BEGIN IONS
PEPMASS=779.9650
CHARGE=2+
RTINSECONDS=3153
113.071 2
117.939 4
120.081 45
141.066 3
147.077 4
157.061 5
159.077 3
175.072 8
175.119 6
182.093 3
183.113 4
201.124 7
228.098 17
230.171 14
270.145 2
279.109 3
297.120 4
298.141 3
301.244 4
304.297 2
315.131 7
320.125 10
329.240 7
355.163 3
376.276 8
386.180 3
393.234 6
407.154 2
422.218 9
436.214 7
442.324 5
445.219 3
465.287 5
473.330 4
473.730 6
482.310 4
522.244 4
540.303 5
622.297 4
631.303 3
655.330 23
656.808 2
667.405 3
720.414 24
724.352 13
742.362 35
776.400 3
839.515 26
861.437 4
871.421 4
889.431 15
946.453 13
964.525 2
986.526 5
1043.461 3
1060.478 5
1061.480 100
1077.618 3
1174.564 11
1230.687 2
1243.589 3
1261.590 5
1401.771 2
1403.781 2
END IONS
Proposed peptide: [TMT6plex]-VLYDPFLPPLR (prob. 99%)
Modifications: a TMT 6/10/11-plex tag on the N-terminus | Elemental formula: C74[13C]4H120N15[15N]O17 | Share of listed intensity explained: 26% | Cleavages seen: 5 of 10 | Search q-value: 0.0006 | Observed mass: 1557.915 Da | Order not shown by the fragments: Y3-D4, P5-L7, P8-L10
Interpreted peaks:
- 120.081: Imm-F
- 175.119: y1
- 230.171: whole tag
- 301.244: a1
- 329.240: b1
- 442.324: b2
- 465.287: y4-NH3
- 482.310: y4
- 720.414: b4
- 839.515: y7
- 1077.618: b7
- 1230.687: y10

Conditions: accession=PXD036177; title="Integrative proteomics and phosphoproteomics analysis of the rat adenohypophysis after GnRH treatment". The sample is from Rattus norvegicus. Sample details: material: adenohypophysis; multiplexed conditions: negative control and GnRH (gonadorelin) treated. Protease: trypsin. Tandem mass spectra were obtained on Q Exactive HF by means of HCD fragmentation.